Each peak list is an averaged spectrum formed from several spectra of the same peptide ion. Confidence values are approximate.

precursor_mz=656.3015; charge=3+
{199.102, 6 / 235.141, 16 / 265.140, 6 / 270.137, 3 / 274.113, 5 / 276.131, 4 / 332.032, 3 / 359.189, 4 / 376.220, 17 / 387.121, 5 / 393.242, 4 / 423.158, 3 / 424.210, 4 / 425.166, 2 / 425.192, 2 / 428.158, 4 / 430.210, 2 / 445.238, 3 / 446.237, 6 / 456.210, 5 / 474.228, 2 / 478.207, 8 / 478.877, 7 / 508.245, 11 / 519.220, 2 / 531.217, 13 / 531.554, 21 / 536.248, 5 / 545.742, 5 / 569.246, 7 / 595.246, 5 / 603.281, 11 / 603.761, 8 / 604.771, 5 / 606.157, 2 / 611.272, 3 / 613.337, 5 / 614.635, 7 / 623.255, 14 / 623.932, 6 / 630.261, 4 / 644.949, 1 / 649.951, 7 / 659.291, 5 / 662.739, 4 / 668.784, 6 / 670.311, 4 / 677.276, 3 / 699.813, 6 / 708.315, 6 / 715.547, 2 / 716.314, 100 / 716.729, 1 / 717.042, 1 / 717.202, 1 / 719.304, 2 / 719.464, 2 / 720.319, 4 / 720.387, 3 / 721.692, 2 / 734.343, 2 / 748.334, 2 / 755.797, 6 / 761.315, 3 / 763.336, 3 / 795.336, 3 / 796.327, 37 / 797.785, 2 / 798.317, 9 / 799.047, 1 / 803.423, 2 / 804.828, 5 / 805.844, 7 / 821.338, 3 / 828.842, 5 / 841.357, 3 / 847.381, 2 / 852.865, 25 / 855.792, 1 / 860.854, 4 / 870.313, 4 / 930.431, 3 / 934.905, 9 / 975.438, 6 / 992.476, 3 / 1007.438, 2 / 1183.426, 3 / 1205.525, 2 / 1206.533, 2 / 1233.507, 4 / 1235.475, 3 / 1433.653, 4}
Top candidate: VYLC(+57.02)PEPTC(+57.02)VHHDPSR (confidence 99%)
Modified residues: carbamidomethylation on C4 and carbamidomethylation on C9
Chemical formula: C84H127N25O26S2
Theoretical neutral mass: 1965.8826 Da
Share of listed intensity explained: 55%
Bond coverage: 10 of 15
Order not fixed by the main ion series: V1-Y2, P5-E6, P7-T8, P14-R16
Annotation: {"internal PT": 199.10, "a2": 235.14, "internal LC(+57.02)": 274.11, "y3": 359.19, "b3": 376.22, "internal C(+57.02)PE": 387.12, "y7++": 424.21, "internal PEPT": 425.19, "y4-H2O": 456.21, "y4": 474.23, "a4": 508.25, "y13+++": 531.22, "y13+++ M+1": 531.55, "b4": 536.25, "y9-H2O++": 545.74, "y10++": 603.28, "y5": 611.27, "y11-NH3++": 659.29, "y12++": 716.31, "y6": 748.33, "y13++": 796.33, "b13++": 804.83, "b7-H2O": 841.36, "y7": 847.38, "y14++": 852.87, "y8": 1007.44, "y10": 1205.53, "y10 M+1": 1206.53}

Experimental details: The sample derives from Zea mays. Fragmentation was carried out by CID.